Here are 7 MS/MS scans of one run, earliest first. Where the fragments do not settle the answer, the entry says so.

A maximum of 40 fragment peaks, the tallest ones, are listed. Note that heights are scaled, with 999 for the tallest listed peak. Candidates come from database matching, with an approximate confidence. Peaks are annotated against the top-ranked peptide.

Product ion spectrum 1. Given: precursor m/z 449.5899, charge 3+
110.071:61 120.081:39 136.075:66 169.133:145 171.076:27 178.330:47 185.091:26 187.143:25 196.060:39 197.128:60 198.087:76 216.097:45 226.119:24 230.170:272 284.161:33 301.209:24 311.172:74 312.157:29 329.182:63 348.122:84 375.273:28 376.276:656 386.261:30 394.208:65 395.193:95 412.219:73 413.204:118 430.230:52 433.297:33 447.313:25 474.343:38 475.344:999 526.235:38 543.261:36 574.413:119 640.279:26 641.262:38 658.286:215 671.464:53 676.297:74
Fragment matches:
m/z 376.276: y1 +K[TMT6plex]
m/z 475.344: y2 +V
m/z 574.413: y3 +V
m/z 671.464: y4 +P
m/z 216.097: b2 +QS
m/z 329.182: b3 +L
m/z 430.230: b4 +T
m/z 676.297: b6 +MD
m/z 198.087: b2-H2O
m/z 311.172: b3-H2O
m/z 312.157: b3-NH3
m/z 412.219: b4-H2O
m/z 413.204: b4-NH3
m/z 543.261: b5-H2O
m/z 658.286: b6-H2O
m/z 169.133: internal-PV-CO
m/z 197.128: internal-PV
m/z 348.122: internal-TMD
m/z 230.170: whole tag
Top hit: QSLTMDPVVK[TMT6plex] [almost certain]

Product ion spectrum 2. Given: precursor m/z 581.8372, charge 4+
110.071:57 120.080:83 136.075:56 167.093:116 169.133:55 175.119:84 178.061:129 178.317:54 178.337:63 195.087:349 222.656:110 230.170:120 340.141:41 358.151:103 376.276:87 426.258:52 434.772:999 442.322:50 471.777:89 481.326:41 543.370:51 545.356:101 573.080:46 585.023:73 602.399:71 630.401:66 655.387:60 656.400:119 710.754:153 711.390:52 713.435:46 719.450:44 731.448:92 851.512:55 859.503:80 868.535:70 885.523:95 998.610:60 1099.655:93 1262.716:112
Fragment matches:
m/z 175.119: y1 +R
m/z 222.656: y3²⁺ +RI
m/z 868.535: y7
m/z 434.772: y7²⁺
m/z 585.023: y13³⁺
m/z 656.400: y15³⁺ +TI
m/z 710.754: y16³⁺ +Y
m/z 195.087: b2 +GH
m/z 358.151: b3 +Y
m/z 655.387: y5-NH3
m/z 851.512: y7-NH3
m/z 426.258: y7-NH3²⁺
m/z 340.141: b3-H2O
m/z 167.093: a2
m/z 110.071: Imm-H
m/z 136.075: Imm-Y
m/z 230.170: whole tag
Top hit: GHYTIGK[TMT6plex]EIIDPVLDRIR [highly likely]

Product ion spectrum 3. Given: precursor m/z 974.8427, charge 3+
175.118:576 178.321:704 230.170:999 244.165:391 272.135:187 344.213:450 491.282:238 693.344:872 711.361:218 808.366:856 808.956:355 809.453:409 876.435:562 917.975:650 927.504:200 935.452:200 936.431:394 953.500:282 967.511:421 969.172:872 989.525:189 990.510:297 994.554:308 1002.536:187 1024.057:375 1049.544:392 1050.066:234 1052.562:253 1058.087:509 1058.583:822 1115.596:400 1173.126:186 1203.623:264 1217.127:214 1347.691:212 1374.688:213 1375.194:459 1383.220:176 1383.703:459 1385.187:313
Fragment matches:
m/z 175.118: y1 +R
m/z 876.435: y8
m/z 989.525: y9 +I
m/z 808.956: y13²⁺
m/z 1058.087: y17²⁺
m/z 1115.596: y18²⁺ +N[Deamidated]
m/z 344.213: b1 +[TMT6plex]-N
m/z 491.282: b2 +F
m/z 693.344: b4 +SD
m/z 808.366: b5 +N[Deamidated]
m/z 936.431: b6 +Q
m/z 917.975: b12²⁺
m/z 967.511: b13²⁺ +V
m/z 1024.057: b14²⁺ +I
m/z 1052.562: b15²⁺ +G
m/z 1173.126: b17²⁺ +LQ
m/z 1374.688: b21²⁺
m/z 272.135: y2-NH3
m/z 969.172: prec-NH3³⁺
m/z 230.170: whole tag
m/z 809.453: y13²⁺ isotope
m/z 1058.583: y17²⁺ isotope
m/z 1375.194: b21²⁺ isotope
Top hit: [TMT6plex]-NFSDN[Deamidated]QLQEGK[TMT6plex]NVIGLQMGTNR [highly likely]

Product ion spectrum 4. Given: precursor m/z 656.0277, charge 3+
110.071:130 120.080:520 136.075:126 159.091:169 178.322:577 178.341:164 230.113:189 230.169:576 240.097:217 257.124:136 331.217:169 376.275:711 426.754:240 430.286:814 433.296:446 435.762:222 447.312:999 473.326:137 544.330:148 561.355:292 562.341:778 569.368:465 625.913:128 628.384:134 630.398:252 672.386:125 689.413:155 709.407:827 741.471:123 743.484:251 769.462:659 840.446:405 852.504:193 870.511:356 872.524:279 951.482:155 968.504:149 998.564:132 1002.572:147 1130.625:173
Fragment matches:
m/z 376.275: y1 +K[TMT6plex]
m/z 447.312: y2 +A
m/z 562.341: y3 +D
m/z 709.407: y4 +F
m/z 840.446: y5 +M
m/z 968.504: y6 +Q
m/z 331.217: b1 +[TMT6plex]-T
m/z 430.286: b2 +V
m/z 769.462: b5 +PEL
m/z 870.511: b6 +T
m/z 998.564: b7 +Q
m/z 544.330: y3-H2O
m/z 951.482: y6-NH3
m/z 852.504: b6-H2O
m/z 741.471: a5
m/z 230.113: internal-TQ
m/z 257.124: internal-QQ
m/z 120.080: Imm-F
m/z 230.169: whole tag
Top hit: [TMT6plex]-TVPELTQQMFDAK[TMT6plex] [almost certain]

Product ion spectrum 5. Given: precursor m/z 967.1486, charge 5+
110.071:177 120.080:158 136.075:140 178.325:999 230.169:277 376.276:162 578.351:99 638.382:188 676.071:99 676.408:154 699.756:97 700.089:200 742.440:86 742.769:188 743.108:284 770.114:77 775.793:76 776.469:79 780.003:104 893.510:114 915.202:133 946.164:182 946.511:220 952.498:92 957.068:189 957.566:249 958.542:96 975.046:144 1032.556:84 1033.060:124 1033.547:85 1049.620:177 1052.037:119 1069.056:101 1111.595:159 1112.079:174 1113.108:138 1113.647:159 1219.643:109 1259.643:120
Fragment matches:
m/z 376.276: y1 +K[TMT6plex]
m/z 578.351: y3 +AM
m/z 893.510: y6 +ISD
m/z 975.046: y14²⁺
m/z 1032.556: y15²⁺ +N[Deamidated]
m/z 1111.595: y17²⁺ +SA
m/z 957.068: b11²⁺
m/z 638.382: b11³⁺
m/z 676.071: b12³⁺ +I
m/z 699.756: b13³⁺ +A
m/z 742.440: b14³⁺ +Q
m/z 230.169: whole tag
m/z 676.408: b12³⁺ isotope
m/z 700.089: b13³⁺ isotope
m/z 742.769: b14³⁺ isotope
m/z 743.108: b14³⁺ 2nd isotope
m/z 957.566: b11²⁺ isotope
m/z 1033.060: y15²⁺ isotope
Top hit: [TMT6plex]-K[TMT6plex]QSK[TMT6plex]PVTTPEEIAQVATISAN[Deamidated]GDK[TMT6plex]EIGNIISDAMK[TMT6plex] as its M+1 isotope [about even]; [TMT6plex]-K[TMT6plex]Q[Deamidated]SK[TMT6plex]PVTTPEEIAQVATISANGDK[TMT6plex]EIGNIISDAMK[TMT6plex] as its M+1 isotope [less likely]

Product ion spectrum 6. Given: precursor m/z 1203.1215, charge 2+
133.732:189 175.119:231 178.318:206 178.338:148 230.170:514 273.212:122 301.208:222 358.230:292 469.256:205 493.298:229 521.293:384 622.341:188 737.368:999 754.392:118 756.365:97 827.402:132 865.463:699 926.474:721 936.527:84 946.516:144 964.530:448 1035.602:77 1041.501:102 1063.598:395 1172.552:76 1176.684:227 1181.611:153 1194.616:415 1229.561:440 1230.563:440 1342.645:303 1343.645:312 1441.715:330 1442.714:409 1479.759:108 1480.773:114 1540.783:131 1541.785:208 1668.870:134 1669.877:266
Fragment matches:
m/z 175.119: y1 +R
m/z 469.256: y3 +FF
m/z 756.365: y6 +ASE
m/z 827.402: y7 +A
m/z 926.474: y8 +V
m/z 1041.501: y9 +D
m/z 1229.561: y11 +GM
m/z 1342.645: y12 +I
m/z 1441.715: y13 +V
m/z 1540.783: y14 +V
m/z 865.463: b6
m/z 964.530: b7 +V
m/z 1063.598: b8 +V
m/z 1176.684: b9 +I
m/z 1479.759: b12 +GMD
m/z 946.516: b7-H2O
m/z 1035.602: a8
m/z 1194.616: prec-NH3²⁺
m/z 230.170: whole tag
m/z 1230.563: y11 isotope
m/z 1343.645: y12 isotope
m/z 1442.714: y13 isotope
m/z 1480.773: b12 isotope
m/z 1541.785: y14 isotope
Top hit: AGYTDK[TMT6plex]VVIGMDVAASEFFR [almost certain]

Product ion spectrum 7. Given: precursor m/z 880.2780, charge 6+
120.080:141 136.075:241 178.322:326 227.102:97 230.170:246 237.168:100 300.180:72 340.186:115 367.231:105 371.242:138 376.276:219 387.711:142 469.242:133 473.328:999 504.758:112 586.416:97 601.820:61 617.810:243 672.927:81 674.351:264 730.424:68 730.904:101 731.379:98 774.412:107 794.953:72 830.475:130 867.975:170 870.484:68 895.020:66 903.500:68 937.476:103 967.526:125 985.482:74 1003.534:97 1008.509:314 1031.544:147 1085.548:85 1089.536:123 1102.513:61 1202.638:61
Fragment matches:
m/z 376.276: y1 +K[TMT6plex]
m/z 473.328: y2 +P
m/z 237.168: y2²⁺
m/z 586.416: y3 +L
m/z 672.927: y8²⁺
m/z 794.953: y10²⁺ +ED
m/z 830.475: y11²⁺ +A
m/z 367.231: b1 +[TMT6plex]-H
m/z 774.412: b4 +PYF
m/z 387.711: b4²⁺
m/z 937.476: b5 +Y
m/z 469.242: b5²⁺
m/z 1008.509: b6 +A
m/z 504.758: b6²⁺
m/z 617.810: b8²⁺ +PE
m/z 674.351: b9²⁺ +L
m/z 227.102: internal-PE
m/z 340.186: internal-PEL
m/z 120.080: Imm-F
m/z 136.075: Imm-Y
m/z 230.170: whole tag
Top hit: [TMT6plex]-HPYFYAPELLYYANK[TMT6plex]YN[Deamidated]GVFQEC[Carbamidomethyl]C[Carbamidomethyl]QAEDK[TMT6plex]GAC[Carbamidomethyl]LLPK[TMT6plex] as its M+2 isotope [more likely than not]; [TMT6plex]-HPYFYAPELLYYAN[Deamidated]K[TMT6plex]YNGVFQEC[Carbamidomethyl]C[Carbamidomethyl]QAEDK[TMT6plex]GAC[Carbamidomethyl]LLPK[TMT6plex] as its M+2 isotope [less likely]

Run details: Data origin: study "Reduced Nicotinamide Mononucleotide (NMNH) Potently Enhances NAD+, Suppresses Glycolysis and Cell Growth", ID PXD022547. This sample is of Homo sapiens origin. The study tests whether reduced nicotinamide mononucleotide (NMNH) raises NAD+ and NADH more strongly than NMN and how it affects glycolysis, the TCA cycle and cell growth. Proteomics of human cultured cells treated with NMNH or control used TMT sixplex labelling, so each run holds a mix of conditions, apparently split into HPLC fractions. Experimental condition: material: cultured cells. Peptides were generated by digestion with trypsin. Which instrument and fragmentation? Orbitrap Fusion Lumos and HCD.